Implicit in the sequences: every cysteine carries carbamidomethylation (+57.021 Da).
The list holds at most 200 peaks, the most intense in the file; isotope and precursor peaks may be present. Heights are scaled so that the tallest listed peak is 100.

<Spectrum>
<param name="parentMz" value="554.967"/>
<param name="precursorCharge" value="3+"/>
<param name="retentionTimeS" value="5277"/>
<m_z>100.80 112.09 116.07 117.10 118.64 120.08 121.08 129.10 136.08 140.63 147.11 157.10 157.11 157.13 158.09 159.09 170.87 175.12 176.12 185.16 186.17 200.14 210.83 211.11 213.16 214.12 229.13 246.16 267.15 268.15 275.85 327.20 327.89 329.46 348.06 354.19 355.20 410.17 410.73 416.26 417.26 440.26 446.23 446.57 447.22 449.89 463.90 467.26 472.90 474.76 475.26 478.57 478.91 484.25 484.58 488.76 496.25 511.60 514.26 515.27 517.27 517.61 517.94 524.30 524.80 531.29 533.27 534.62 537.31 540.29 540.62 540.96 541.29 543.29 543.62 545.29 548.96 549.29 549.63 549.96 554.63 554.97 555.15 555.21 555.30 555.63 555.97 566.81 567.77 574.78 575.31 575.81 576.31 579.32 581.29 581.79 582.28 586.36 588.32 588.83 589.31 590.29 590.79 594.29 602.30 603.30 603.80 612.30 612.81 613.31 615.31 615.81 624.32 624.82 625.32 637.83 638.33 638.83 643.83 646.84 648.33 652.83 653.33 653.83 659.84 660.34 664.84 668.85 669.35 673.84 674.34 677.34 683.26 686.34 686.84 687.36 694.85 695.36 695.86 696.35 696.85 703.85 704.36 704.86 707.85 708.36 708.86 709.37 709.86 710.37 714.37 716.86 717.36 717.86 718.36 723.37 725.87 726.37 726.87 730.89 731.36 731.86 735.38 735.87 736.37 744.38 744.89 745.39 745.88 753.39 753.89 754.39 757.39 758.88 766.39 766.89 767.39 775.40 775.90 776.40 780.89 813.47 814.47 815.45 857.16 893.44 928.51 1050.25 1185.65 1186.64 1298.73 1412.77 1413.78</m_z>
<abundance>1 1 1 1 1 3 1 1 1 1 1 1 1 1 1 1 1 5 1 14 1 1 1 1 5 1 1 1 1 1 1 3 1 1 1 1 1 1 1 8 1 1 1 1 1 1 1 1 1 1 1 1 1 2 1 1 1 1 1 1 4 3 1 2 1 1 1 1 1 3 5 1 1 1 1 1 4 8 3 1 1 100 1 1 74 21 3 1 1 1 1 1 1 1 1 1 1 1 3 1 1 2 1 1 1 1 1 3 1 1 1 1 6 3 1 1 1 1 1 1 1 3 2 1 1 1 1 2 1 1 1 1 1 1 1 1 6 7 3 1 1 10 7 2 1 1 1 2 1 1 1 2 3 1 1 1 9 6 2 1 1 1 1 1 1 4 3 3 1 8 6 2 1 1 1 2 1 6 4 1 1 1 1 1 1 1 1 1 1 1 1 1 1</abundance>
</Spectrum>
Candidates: no reliable match
Precursor neutral mass: 1661.879 Da

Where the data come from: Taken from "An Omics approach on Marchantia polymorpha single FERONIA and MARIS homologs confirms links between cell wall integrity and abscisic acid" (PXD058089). The sample under study is from Marchantia polymorpha. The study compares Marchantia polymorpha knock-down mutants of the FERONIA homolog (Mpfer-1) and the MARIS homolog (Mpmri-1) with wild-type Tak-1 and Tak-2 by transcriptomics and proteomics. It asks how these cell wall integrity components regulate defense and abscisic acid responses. Conditions of this sample: run type: fraction series; material: thallus with rhizoids; pooled conditions: Tak-1, Tak-2, Mpfer-1, Mpmri-1; extract: strong cation exchange fractionation; fraction: SCX fraction 8. Enzyme used for proteolysis: trypsin. Note that the data were acquired on Q Exactive Plus with HCD fragmentation.